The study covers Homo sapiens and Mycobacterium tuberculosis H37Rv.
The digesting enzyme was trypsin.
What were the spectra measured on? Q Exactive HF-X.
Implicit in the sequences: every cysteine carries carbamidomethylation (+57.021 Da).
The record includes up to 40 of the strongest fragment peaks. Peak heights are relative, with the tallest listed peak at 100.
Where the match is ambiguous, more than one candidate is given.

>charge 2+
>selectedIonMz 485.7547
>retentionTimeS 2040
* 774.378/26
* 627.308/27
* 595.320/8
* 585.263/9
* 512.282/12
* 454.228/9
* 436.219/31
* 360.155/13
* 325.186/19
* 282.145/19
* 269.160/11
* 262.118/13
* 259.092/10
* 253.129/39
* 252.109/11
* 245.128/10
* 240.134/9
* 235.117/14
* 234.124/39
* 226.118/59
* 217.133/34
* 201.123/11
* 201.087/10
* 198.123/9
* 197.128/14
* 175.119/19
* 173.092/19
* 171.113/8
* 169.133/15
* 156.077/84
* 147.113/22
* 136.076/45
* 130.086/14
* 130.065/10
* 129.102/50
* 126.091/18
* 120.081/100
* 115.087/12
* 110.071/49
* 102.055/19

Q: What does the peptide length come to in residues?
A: The peptide is 9 residues long.

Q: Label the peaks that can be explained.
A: 156.077 is y1+, 269.160 is y2+, 512.282 is y5+, 627.308 is y6+, 774.378 is y7+, 436.219 is y8++, 197.128 is b2+, 169.133 is a2+, 360.155 is internal PFD, 110.071 is imm H, 120.081 is imm F

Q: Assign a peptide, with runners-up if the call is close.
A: VPFDAATLH
Confidence in the match: very strong

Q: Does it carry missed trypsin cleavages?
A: Missed sites: 0.

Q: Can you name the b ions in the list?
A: b2.

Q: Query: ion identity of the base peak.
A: The peak at m/z 120.081 belongs to imm F, i.e. the immonium ion of phenylalanine.

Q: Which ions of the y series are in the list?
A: y1, y2, y5, y6, y7 and y8.